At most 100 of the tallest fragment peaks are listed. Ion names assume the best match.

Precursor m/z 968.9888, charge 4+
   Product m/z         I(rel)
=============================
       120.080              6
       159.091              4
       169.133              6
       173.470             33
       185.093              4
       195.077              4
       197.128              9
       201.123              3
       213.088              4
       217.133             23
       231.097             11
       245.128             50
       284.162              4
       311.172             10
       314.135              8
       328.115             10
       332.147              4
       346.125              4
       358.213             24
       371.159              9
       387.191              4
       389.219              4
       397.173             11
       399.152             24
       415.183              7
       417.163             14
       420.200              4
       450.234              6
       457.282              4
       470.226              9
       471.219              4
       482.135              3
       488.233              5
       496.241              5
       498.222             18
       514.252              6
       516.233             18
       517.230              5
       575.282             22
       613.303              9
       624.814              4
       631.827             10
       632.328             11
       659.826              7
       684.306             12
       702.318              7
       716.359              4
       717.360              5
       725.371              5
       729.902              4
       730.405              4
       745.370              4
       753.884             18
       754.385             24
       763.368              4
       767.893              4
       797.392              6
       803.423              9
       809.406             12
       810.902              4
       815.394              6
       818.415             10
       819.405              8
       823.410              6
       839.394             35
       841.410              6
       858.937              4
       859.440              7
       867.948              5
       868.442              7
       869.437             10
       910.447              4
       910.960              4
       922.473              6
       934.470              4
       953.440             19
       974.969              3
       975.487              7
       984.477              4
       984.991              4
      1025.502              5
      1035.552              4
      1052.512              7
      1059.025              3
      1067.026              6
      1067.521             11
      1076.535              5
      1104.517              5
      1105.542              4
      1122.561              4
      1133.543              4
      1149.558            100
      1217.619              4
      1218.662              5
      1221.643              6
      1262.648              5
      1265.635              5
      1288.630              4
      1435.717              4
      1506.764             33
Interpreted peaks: 1149.558: y(10); 245.128: int(PF); 839.394: y(7); 1506.764: y(13); 399.152: b(4)-18; 358.213: int(PFL); 754.385: y(13)^2 iso1; 217.133: int(PF-28); 575.282: y(10)^2; 953.440: y(8); 498.222: b(5)-18; 516.233: b(5); 753.884: y(13)^2; 417.163: b(4); 684.306: b(6)-18; 231.097: b(2); 632.328: y(11)^2 iso1; 311.172: int(PVN); 631.827: y(11)^2; 328.115: b(3)-18; 803.423: y(14)^2; 197.128: int(VP); 613.303: y(5); 314.135: int(TET-18); 819.405: b(15)^2; 1052.512: y(9); 702.318: b(6); 815.394: b(7); 169.133: int(VP-28); 797.392: b(7)-18; 120.080: Imm-F; 450.234: y(4); 1262.648: y(11); 1025.502: b(19)-18^2; 1076.535: b(20)-17^2; 332.147: int(TET); 213.088: b(2)-18; 387.191: int(TDAV); 910.960: b(17)-17^2; 810.902: b(15)-17^2; 159.091: Imm-W; 910.447: b(17)-18^2; 420.200: y(7)^2; 346.125: b(3); 745.370: y(13)-17^2; 457.282: int(VPFL); 974.969: b(18)-18^2; 201.123: int(VT)
Rank 1: ETDAVWLATQNHSALVTETTVVPFLPVNPEYSSTR (prob. 90%)
Mods: none
Formula: C173H266N44O57
Monoisotopic mass: 3871.9268 Da
Bond coverage: 16 of 34
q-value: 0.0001
Species: Homo sapiens
Neutral mass: 3871.926 Da
Stretches of unproven order: E1-T2, A8-L15, V16-V21, P23-F24, P29-E30, S32-R35

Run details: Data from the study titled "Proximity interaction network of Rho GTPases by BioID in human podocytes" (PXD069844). In terms of species, the sample is from Homo sapiens. Experimental condition: material: immortalized podocytes, streptavidin pulldown; treatment: BioID bait Rac1; genotype: nucleotide-free mutant. Proteins were subjected to digestion with trypsin. Acquisition instrument: Orbitrap Fusion.